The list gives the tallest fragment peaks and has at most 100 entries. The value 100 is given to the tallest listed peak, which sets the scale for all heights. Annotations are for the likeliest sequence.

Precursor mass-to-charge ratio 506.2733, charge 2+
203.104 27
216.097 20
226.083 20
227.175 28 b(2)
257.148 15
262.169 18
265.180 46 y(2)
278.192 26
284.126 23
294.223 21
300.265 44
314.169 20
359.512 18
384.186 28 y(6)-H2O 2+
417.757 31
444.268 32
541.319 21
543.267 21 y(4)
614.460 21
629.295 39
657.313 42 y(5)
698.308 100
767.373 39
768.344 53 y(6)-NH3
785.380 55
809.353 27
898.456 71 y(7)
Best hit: ILQNYDNK[Label:2H(4)]
Assignment confidence: 99%
Modifications: a SILAC label on K8; Theoretical neutral mass: 1010.5335 Da; Bonds covered: 5 of 7; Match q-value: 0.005; Measured neutral mass: 1010.532 Da; Order taken from the database: Y5-D6, N7-K8

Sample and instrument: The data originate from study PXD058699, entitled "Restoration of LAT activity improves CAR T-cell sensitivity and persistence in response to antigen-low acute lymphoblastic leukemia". organism=Homo sapiens. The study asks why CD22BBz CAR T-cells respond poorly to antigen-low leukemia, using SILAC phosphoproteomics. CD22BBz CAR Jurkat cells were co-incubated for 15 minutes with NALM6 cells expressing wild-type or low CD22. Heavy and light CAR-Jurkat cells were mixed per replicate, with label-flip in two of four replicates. The sample: strain: Jurkat (CD22BBz CAR clone) co-incubated with NALM6; material: cells; time: 15 min co-incubation; extract: phosphopeptides (TiO2 and Fe-NTA enrichment); fraction: high pH fraction 5. Digest: trypsin. MS instrument: Q Exactive HF-X | fragmentation: HCD.